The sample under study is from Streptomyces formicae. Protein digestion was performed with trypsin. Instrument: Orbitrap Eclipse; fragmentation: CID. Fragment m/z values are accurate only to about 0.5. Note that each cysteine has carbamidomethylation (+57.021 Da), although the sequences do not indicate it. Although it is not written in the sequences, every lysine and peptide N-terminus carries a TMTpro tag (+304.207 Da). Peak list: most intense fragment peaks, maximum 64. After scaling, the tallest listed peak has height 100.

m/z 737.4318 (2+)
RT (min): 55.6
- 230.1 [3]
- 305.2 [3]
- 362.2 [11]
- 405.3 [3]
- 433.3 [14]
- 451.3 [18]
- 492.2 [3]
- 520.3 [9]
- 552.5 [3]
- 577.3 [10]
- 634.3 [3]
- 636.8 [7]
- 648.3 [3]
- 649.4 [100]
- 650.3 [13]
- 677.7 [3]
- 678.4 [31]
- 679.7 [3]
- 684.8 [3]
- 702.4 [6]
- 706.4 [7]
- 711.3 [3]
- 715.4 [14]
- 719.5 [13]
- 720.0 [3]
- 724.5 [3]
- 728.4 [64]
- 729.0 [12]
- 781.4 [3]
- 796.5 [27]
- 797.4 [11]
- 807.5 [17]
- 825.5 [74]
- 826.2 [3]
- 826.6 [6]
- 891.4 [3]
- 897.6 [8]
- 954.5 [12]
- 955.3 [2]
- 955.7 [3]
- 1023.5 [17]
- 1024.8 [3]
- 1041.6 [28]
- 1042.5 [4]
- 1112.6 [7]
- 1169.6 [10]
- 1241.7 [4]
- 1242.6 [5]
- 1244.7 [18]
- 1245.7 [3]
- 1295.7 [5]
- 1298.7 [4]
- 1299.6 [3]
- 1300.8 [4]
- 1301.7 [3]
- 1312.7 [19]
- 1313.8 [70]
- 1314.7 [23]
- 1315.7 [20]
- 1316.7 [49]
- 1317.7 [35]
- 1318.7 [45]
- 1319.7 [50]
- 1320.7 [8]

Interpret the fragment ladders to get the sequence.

With m/z 737.4318 and charge 2+, the precursor has a neutral mass of 1472.849 Da.

We read the y series from the C-terminus, starting from water plus a proton (19.018):
y1 451.3: +432.3 = K(+304.21)
y2 552.5: +101.2 = T
y3 649.4: +96.9 = P
y4 796.5: +147.1 = F
y5 897.6: +101.1 = T
y6 954.5: +56.9 = G
y7 1041.6: +87.1 = S
y8 1112.6: +71.0 = A
End of the y ladder to MH+: 361.3 = G with the terminal +304.21

Start at 1.007 (a proton) and follow the b series from the N-terminus:
b1 362.2: +361.2 = G with the terminal +304.21
b2 433.3: +71.1 = A
b3 520.3: +87.0 = S
b4 577.3: +57.0 = G
b5 678.4: +101.1 = T
b6 825.5: +147.1 = F
b8 1023.5: +198.0 = a gap that fits P + T, or V + V (order open)
Subtracting water and the last b ion from MH+: 432.3 = K(+304.21)

Answer: the peptide is GASGTFPTK, with calculated mass 1472.848 Da.

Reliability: very strong
Fragment annotation:
m/z 451.3: y1
m/z 552.5: y2
m/z 649.4: y3
m/z 796.5: y4
m/z 897.6: y5
m/z 954.5: y6
m/z 1041.6: y7
m/z 1112.6: y8
m/z 362.2: b1
m/z 433.3: b2
m/z 520.3: b3
m/z 577.3: b4
m/z 678.4: b5
m/z 825.5: b6
m/z 1023.5: b8
m/z 807.5: b6-H2O
m/z 405.3: a2
m/z 728.4: prec-H2O(2+)
m/z 650.3: y3 M+1
m/z 797.4: y4 M+1
m/z 955.3: y6 M+1
m/z 1042.5: y7 M+1